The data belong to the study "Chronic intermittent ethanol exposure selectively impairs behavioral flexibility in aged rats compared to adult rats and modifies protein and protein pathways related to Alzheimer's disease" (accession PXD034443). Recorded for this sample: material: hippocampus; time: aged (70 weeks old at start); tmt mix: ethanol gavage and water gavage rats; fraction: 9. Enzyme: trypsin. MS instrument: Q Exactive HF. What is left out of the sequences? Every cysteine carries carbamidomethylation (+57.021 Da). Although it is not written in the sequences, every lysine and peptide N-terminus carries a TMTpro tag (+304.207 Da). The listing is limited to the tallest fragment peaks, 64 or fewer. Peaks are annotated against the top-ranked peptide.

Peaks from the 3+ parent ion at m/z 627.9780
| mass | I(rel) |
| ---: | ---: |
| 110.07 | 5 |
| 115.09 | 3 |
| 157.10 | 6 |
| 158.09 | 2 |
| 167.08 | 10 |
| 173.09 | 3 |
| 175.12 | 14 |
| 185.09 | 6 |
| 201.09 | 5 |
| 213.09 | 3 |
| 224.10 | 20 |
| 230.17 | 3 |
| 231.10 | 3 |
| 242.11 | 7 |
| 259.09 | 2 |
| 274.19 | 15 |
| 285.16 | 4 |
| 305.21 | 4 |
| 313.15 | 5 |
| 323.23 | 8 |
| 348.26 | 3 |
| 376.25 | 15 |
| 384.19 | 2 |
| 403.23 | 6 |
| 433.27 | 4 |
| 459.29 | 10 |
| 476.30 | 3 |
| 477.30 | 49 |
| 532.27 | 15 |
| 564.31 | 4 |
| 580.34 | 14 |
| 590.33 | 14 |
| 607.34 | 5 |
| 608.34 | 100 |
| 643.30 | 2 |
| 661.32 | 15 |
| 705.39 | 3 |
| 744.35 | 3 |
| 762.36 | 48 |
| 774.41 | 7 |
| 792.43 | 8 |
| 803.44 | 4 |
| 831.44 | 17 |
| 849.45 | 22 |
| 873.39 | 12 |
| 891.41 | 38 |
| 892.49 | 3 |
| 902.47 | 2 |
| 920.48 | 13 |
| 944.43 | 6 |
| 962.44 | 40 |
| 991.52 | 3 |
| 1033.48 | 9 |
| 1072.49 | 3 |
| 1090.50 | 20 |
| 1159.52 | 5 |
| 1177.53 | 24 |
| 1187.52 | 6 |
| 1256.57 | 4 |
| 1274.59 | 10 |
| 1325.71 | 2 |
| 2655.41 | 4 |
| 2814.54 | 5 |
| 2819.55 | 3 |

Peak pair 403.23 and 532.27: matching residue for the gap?
Observed 129.04, residue mass 129.04, matched to glutamate (E).

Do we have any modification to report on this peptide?
No, none.

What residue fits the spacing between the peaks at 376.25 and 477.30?
Observed 101.05, residue mass 101.05, matched to threonine (T).

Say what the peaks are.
[(175.12, "y1 +R"), (274.19, "y2 +V"), (403.23, "y3 +E"), (532.27, "y4 +E"), (661.32, "y5 +E"), (762.36, "y6 +T"), (891.41, "y7 +E"), (962.44, "y8 +A"), (1033.48, "y9 +A"), (1090.50, "y10 +G"), (1177.53, "y11 +S"), (1274.59, "y12 +P"), (376.25, "b1 +A"), (477.30, "b2 +T"), (608.34, "b3 +M"), (705.39, "b4 +P"), (792.43, "b5 +S"), (849.45, "b6 +G"), (920.48, "b7 +A"), (991.52, "b8 +A"), (158.09, "y1-NH3"), (643.30, "y5-H2O"), (744.35, "y6-H2O"), (873.39, "y7-H2O"), (944.43, "y8-H2O"), (1072.49, "y10-H2O"), (1159.52, "y11-H2O"), (1256.57, "y12-H2O"), (459.29, "b2-H2O"), (590.33, "b3-H2O"), (774.41, "b5-H2O"), (831.44, "b6-H2O"), (902.47, "b7-H2O"), (348.26, "a1"), (580.34, "a3"), (892.49, "a7"), (157.10, "internal PS-CO"), (167.08, "internal PS-H2O"), (173.09, "internal AE-CO"), (185.09, "internal PS"), (201.09, "internal AE"), (213.09, "internal ET-H2O"), (224.10, "internal PSG-H2O"), (231.10, "internal ET"), (242.11, "internal PSG"), (259.09, "internal EE"), (313.15, "internal PSGA"), (384.19, "internal PSGAA"), (305.21, "intact tag")]

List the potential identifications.
ATMPSGAAETEEEVR, probability 99%

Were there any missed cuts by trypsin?
The peptide contains none.

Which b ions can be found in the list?
b1, b2, b3, b4, b5, b6, b7 and b8.

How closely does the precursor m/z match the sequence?
The calculated value is m/z 627.9776, and the resulting error is +0.6 ppm.